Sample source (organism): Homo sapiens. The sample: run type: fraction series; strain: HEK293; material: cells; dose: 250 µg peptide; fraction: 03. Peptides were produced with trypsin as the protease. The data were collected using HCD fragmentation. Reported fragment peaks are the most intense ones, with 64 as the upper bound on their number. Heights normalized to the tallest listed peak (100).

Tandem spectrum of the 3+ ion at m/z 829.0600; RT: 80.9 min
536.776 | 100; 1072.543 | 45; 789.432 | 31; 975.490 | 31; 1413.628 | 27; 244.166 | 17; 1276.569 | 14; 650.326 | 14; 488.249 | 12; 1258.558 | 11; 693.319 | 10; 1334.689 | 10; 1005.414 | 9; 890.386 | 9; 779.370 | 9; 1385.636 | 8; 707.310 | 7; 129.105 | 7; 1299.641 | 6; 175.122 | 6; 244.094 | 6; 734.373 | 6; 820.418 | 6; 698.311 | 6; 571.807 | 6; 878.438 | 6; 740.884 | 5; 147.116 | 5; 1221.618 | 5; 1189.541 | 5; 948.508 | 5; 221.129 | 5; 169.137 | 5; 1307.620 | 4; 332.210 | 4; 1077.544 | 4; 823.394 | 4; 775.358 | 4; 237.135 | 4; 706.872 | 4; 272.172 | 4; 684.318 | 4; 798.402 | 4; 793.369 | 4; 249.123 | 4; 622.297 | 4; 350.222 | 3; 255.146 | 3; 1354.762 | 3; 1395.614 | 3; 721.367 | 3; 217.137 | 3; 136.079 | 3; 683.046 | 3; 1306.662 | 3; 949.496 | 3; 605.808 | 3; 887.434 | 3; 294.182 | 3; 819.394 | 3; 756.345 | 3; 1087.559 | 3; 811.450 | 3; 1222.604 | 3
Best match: LMENMRN[+0.9840]DIASHPPVEGSYAPR
Assignment confidence: 95%
Other contenders: none
Chemical formula: C105H165N31O35S2
Explained intensity: 61%
Measured neutral mass: 2484.158 Da
Fragment ions: 217.137: a2, 244.094: internal EN, 255.146: y2-NH3, 272.172: y2, 294.182: internal PPV, 488.249: y9++, 536.776: y10++, 650.326: y6, 698.311: b12-H2O++, 740.884: y14++, 775.358: b6, 779.370: y7, 798.402: y15++, 878.438: y8, 890.386: b7, 975.490: y9, 1005.414: b8, 1072.543: y10, 1189.541: b10, 1258.558: b11-H2O, 1276.569: b11, 1385.636: a12, 1395.614: b12-H2O, 1413.628: b12